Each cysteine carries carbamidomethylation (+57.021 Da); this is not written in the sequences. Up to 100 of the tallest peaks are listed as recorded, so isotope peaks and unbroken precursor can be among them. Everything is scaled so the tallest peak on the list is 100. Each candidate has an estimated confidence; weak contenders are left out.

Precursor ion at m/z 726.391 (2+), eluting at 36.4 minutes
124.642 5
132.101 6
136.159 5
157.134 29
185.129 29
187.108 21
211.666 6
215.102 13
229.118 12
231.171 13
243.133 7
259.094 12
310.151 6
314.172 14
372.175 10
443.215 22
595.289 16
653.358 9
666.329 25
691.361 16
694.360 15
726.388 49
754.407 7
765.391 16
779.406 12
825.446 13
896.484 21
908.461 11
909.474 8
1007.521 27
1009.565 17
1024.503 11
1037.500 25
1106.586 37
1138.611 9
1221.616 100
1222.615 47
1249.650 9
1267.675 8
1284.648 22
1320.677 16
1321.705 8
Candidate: ALEELAATHAVDVL, near certain, 99%
PTMs: none
Elemental formula: C64H106N16O22
Share of listed intensity explained: 72%
Bonds covered: 11 of 13
Protein: Histidinol-phosphatase (FEAC_18500, A0A0D8FTC4)
Position in protein: 168-181
Protein's organism: Ferrimicrobium acidiphilum
Neutral mass: 1450.767 Da
Peptide ends: one end was not made by the enzyme
Residues the ladder does not order: A1-L2, H9-A10
Peaks accounted for: 1221.616 = b12, 726.388 = precursor++, 1222.615 = b12 isotope, 1106.586 = b11, 157.134 = a2, 185.129 = b2, 1007.521 = b10, 443.215 = b4, 187.108 = internal VD-CO, 896.484 = y9, 1009.565 = y10, 1320.677 = b13, 314.172 = b3, 215.102 = internal VD, 825.446 = y8, 231.171 = y2, 259.094 = internal EE, 372.175 = internal LEE, 1138.611 = y11, 1249.650 = y12-H2O, 653.358 = y6, 1267.675 = y12, 754.407 = y7, 243.133 = internal LE, 310.151 = internal ATH, 132.101 = y1

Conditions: The material is from Ferrimicrobium acidiphilum DSM 19497. Conditions of this sample: strain: DSM 19497; material: cells. Cleaved with trypsin. The measurements used Orbitrap Fusion as the mass spectrometer and HCD for fragmentation.